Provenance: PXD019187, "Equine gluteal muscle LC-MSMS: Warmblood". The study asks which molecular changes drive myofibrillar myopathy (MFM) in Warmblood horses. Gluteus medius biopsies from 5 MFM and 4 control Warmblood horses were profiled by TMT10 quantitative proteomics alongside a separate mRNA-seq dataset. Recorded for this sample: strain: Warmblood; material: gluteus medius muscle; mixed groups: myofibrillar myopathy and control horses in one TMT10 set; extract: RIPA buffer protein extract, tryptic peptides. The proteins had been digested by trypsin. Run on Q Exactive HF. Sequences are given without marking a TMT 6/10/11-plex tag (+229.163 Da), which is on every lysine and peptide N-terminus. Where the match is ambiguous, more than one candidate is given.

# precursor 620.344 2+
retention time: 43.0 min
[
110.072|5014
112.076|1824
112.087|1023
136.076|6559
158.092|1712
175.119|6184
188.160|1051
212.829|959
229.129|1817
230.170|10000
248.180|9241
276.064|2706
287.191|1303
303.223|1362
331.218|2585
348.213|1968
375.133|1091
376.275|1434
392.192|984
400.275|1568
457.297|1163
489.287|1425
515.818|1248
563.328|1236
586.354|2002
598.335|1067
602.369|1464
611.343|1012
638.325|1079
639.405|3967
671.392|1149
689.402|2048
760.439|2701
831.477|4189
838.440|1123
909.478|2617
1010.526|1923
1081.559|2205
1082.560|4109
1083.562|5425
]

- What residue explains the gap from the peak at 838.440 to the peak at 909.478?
  The separation is 71.038, consistent with alanine (A) at residue mass 71.037.

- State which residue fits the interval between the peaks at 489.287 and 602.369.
  The residue matching the gap of 113.082 is leucine or isoleucine (L/I), residue mass 113.084.

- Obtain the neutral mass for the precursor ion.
  1238.673 Da. Working: subtract the proton mass 1.00728 from the m/z, then multiply by 2.

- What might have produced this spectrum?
  1. TASLSAAYAR: secure, 99%

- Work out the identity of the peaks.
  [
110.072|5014 none
112.076|1824 none
112.087|1023 imm. R-NH3
136.076|6559 imm. Y
158.092|1712 y1-NH3
175.119|6184 y1
188.160|1051 none
212.829|959 none
229.129|1817 y2-NH3
230.170|10000 tag ion
248.180|9241 none
276.064|2706 none
287.191|1303 none
303.223|1362 a1
331.218|2585 b1
348.213|1968 none
375.133|1091 none
376.275|1434 none
392.192|984 y3-NH3
400.275|1568 none
457.297|1163 none
489.287|1425 b3
515.818|1248 none
563.328|1236 none
586.354|2002 none
598.335|1067 none
602.369|1464 b4
611.343|1012 prec-H2O++
638.325|1079 y6
639.405|3967 none
671.392|1149 b5-H2O
689.402|2048 b5
760.439|2701 b6
831.477|4189 b7
838.440|1123 y8
909.478|2617 y9
1010.526|1923 none
1081.559|2205 none
1082.560|4109 none
1083.562|5425 none
]